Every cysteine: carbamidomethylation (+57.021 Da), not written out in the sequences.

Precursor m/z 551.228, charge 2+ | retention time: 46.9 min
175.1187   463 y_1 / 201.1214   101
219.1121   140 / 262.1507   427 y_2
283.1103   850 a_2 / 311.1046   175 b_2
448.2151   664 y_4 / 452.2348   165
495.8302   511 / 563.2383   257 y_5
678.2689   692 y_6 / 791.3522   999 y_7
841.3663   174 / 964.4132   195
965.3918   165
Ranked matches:
1) M[+15.9949]YLDDGESR (0.99)
Mods: oxidation on M1
Calculated monoisotopic mass: 1100.4444 Da
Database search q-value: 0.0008
Specificity: one end was not made by the enzyme
Order taken from the database: M1-Y2, G6-E7

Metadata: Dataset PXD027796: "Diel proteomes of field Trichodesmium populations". Sample conditions: organism: Trichodesmium; material: colonies of mixed morphology; setting: open ocean surface, subtropical Atlantic; extract: SDS protein extract, tryptic digest. Digestion of the proteins employed trypsin. The measurements were made on Q Exactive HF.